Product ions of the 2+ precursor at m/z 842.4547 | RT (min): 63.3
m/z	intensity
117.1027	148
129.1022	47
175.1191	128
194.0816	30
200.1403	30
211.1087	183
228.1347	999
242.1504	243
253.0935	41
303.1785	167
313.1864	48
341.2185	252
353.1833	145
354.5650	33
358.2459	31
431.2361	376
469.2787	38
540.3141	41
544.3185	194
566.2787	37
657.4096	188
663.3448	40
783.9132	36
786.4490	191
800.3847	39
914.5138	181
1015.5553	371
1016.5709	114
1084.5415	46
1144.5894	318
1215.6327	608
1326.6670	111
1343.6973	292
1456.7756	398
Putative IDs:
* VQLQAETQELIQQR (prob. 99%)
Modifications: none
Precursor error: -0.2 ppm
Intensity explained: 88%
Cleavages seen: 12 of 13
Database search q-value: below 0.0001
Organism: Paracoccus denitrificans
Assignments: 228.1347 [b2], 1215.6327 [y10], 1456.7756 [y12], 431.2361 [y3], 1015.5553 [y8], 1144.5894 [y9], 1343.6973 [y11], 341.2185 [b3], 242.1504 [internal-QL], 544.3185 [y4], 786.4490 [y6], 657.4096 [y5], 211.1087 [b2-17], 914.5138 [y7], 303.1785 [y2], 175.1191 [y1], 1326.6670 [y11-17], 313.1864 [internal-LQA], 540.3141 [b5], 663.3448 [y11-18^2], 469.2787 [b4], 783.9132 [y13-18^2], 200.1403 [a2]

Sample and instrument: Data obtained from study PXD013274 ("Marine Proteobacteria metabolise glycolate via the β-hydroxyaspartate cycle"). The sample was taken from Paracoccus denitrificans PD1222. The sample: strain: PD1222; material: cells; time: mid-exponential phase; extract: SDS lysate, tryptic peptides (SP3). Cleaved with trypsin. For these measurements the instrument was Q Exactive.